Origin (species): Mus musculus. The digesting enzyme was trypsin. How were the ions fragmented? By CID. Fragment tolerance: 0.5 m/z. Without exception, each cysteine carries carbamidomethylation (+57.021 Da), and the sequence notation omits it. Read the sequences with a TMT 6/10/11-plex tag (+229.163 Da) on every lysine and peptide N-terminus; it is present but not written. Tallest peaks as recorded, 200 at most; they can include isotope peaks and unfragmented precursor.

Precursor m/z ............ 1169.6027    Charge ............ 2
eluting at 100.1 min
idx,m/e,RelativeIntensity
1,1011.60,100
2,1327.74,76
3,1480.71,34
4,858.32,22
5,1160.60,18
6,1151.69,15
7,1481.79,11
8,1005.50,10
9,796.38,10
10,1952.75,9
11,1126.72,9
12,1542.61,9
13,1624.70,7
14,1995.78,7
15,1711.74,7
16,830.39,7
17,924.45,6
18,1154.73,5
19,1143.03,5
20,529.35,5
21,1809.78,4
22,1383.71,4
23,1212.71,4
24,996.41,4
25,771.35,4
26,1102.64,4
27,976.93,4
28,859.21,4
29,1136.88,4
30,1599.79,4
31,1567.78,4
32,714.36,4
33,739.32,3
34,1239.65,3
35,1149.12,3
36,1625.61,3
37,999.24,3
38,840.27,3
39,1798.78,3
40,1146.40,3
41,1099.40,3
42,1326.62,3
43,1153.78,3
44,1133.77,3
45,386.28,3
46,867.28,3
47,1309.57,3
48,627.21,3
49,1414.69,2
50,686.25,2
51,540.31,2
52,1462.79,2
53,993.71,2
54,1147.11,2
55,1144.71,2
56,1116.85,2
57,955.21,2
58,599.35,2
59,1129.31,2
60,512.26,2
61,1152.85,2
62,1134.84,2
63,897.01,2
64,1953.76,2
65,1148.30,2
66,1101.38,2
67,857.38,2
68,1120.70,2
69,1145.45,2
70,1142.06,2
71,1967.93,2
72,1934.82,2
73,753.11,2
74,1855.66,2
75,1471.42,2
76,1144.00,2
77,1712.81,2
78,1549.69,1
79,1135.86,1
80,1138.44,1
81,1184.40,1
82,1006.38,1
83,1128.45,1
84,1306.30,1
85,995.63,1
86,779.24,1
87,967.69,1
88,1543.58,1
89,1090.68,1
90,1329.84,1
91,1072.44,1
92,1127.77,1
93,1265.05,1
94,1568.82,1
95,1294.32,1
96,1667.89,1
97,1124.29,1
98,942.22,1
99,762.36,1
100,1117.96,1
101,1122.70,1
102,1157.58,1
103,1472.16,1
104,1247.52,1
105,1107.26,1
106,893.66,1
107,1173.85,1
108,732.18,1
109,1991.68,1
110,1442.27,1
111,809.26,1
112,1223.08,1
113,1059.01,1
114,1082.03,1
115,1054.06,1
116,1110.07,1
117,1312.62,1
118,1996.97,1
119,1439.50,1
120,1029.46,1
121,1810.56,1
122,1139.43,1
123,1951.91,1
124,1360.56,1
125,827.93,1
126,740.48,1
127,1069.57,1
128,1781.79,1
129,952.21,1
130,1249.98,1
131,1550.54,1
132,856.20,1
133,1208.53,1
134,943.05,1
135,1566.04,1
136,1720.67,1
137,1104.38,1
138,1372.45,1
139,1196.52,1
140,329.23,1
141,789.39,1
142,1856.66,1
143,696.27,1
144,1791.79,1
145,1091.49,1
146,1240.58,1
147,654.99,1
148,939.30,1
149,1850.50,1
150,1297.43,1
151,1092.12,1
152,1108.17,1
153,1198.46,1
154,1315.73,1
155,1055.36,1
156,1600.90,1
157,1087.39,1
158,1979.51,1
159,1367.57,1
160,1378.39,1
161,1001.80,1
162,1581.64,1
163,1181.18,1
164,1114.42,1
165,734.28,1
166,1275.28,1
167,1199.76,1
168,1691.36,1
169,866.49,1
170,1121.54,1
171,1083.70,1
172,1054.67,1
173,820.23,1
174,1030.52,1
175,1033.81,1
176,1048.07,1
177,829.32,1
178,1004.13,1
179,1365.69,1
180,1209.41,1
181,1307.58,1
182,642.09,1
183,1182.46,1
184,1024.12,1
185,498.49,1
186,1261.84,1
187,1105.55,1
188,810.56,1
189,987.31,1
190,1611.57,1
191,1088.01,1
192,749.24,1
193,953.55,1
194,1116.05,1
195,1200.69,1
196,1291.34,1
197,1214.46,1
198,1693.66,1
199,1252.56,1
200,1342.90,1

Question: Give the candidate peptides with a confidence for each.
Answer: VGPGSSGSPGSLDSGAGPLWAPR
Probability: 99%

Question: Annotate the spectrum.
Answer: 386.28: b2, 529.35: y4, 540.31: b4, 599.35: a5, 627.21: b5, 686.25: a6, 714.36: b6, 739.32: y6, 740.48: y6 M+1, 771.35: b7, 796.38: y7, 830.39: a8, 840.27: b8-H2O, 858.32: b8, 859.21: b8 M+1, 867.28: y8, 924.45: y9, 976.93: y21²⁺, 1005.50: y22²⁺, 1011.60: y10, 1099.40: b11, 1126.72: y11, 1127.77: y11 M+1, 1160.60: precursor-H2O²⁺, 1212.71: b12, 1239.65: y12, 1240.58: y12 M+1, 1326.62: y13, 1327.74: b13, 1383.71: y14, 1414.69: b14, 1462.79: y15-H2O, 1480.71: y15, 1481.79: y15 M+1, 1542.61: b16, 1543.58: b16 M+1, 1567.78: y16, 1568.82: y16 M+1, 1599.79: b17, 1600.90: b17 M+1, 1624.70: y17, 1625.61: y17 M+1, 1711.74: y18, 1712.81: y18 M+1, 1798.78: y19, 1809.78: b19, 1952.75: y21, 1953.76: y21 M+1, 1995.78: b20, 1996.97: b20 M+1

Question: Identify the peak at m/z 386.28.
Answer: m/z 386.28 is b2: the first 2 residues (VG), charge 1+.

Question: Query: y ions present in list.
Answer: y4, y6, y7, y8, y9, y10, y11, y12, y13, y14, y15, y16, y17, y18, y19, y21 and y22.

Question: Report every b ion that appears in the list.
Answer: b2, b4, b5, b6, b7, b8, b11, b12, b13, b14, b16, b17, b19 and b20.

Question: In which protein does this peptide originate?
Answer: Thymidine kinase 2, mitochondrial (Tk2, Q9R088), residues 17 to 39.